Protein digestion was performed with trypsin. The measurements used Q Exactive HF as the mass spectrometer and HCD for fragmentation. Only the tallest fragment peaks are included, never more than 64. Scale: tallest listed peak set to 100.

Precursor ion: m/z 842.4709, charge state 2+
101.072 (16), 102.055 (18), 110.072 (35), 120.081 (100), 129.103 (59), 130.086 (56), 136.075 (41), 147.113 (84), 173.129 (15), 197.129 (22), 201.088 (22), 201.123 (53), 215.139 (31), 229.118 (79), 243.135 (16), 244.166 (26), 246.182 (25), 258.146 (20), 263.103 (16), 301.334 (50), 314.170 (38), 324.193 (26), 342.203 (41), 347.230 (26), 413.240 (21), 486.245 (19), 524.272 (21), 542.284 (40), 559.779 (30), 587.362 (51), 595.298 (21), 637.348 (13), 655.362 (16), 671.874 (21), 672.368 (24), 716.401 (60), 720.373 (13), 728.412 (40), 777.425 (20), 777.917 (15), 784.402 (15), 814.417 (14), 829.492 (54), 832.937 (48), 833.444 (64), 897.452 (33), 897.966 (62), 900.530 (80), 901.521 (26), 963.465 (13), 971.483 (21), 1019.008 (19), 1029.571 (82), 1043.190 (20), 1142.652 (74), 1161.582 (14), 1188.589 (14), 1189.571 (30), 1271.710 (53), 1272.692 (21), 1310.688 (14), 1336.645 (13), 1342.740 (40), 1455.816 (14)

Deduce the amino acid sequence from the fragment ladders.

With a charge of 2+, the precursor at m/z 842.4709 amounts to 1682.927 Da as a neutral molecule.

y-ion series, C-terminus onward, starting at 19.018 (water plus a proton):
y1 147.113: +128.095 = K
y(n) 587.362: +440.249 = a gap, not read here
y(n) 716.401: +129.039 = E
y(n) 829.492: +113.091 = L/I
y(n) 900.530: +71.038 = A
y(n) 1029.571: +129.041 = E
y(n) 1142.652: +113.081 = L/I
y(n) 1271.710: +129.058 = E
y(n) 1342.740: +71.030 = A
y(n) 1455.816: +113.076 = L/I
The last y ion falls 228.12 short of MH+, which corresponds to perhaps D + L/I, or E + V (order unknown)

b ions: N-terminus first, starting mass one proton (1.007):
b2 229.118: +228.111 = perhaps D + L/I, or E + V, or M + P (order unknown)
b3 342.203: +113.085 = L/I
b4 413.240: +71.037 = A
b5 542.284: +129.044 = E
b6 655.362: +113.078 = L/I
b7 784.402: +129.040 = E
b(n) 1310.688: +526.286 = a gap, not read here
From the end of the b ladder to the whole peptide (MH+, less water): 355.24 = a gap, not read here

Between the cleavages of b 1310.688 and y 587.362, by the precursor mass: 213.11 = perhaps G + R, or N + V (order unknown)
Between the cleavages of b 1310.688 and y 147.113, by the precursor mass: 227.14 = perhaps A + R, or L/I + N, or Q + V (order unknown)

That gives [228.111 Da]LAELEALE[213.11 Da][227.14 Da]K; these steps do not settle the rest. L stands for leucine or isoleucine, which have the same mass.

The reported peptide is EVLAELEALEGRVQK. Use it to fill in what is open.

228.111 Da is EV, whose residues add up to 228.111.
213.11 Da is GR, whose residues add up to 213.123.
227.14 Da is VQ, whose residues add up to 227.127.
The peptide's calculated mass is 1682.920 Da.

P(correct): 99%
Peaks accounted for: Q immonium at 101.072, a1 at 102.055, y1-H2O at 129.103, y1-NH3 at 130.086, y1 at 147.113, internal-AE at 201.088, a2 at 201.123, internal-EL-CO at 215.139, b2 at 229.118, internal-EL at 243.135, y2-NH3 at 258.146, internal-LAE at 314.170, b3-H2O at 324.193, b3 at 342.203, b4 at 413.240, b5-H2O at 524.272, b5 at 542.284, y5 at 587.362, b6-H2O at 637.348, b6 at 655.362, y12 2+ at 671.874, y6 at 716.401, y13 2+ at 728.412, b7 at 784.402, y7 at 829.492, y8 at 900.530, y9 at 1029.571, y10 at 1142.652, y11 at 1271.710, b12 at 1310.688, y12 at 1342.740, y13 at 1455.816